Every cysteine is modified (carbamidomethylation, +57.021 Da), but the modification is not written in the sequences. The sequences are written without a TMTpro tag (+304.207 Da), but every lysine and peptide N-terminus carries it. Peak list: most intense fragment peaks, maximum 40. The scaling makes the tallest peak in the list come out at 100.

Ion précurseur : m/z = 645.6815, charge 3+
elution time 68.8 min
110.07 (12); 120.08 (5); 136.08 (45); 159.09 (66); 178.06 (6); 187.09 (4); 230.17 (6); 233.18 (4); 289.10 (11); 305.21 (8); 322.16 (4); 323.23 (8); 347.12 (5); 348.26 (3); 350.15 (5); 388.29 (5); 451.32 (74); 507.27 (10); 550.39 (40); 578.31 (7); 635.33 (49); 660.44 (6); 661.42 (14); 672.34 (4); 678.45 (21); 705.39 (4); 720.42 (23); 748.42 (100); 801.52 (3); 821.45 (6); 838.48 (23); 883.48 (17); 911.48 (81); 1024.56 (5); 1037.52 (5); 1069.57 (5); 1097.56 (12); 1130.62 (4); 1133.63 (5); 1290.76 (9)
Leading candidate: SDAGLYWCQVK
How sure: 99%
Mods: only the fixed ones | Chemical formula: C75[13C]14H137N17[15N]4O24S | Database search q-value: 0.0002 | Protein: Tyrosine-protein kinase receptor TYRO3 (Tyro3, P55146) | Position in protein: 100-110
Ions assigned:
451.32: y1
550.39: y2
678.45: y3
838.48: y4
1024.56: y5
507.27: b2
578.31: b3
635.33: b4
748.42: b5
911.48: b6
1097.56: b7
660.44: y3-H2O
661.42: y3-NH3
821.45: y4-NH3
720.42: a5
883.48: a6
1069.57: a7
289.10: int(CQ)
322.16: int(YW-CO)
347.12: int(WC)
350.15: int(YW)
136.08: immonium Y
159.09: immonium W
305.21: tag ion

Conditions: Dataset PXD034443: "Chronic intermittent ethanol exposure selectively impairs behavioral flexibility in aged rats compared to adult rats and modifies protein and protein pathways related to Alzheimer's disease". The sample originates from Rattus norvegicus. Conditions of this sample: material: hippocampus; time: aged (70 weeks old at start); tmt mix: ethanol gavage and water gavage rats; fraction: 7. The peptides result from digestion with trypsin. What were the spectra measured on? Q Exactive HF.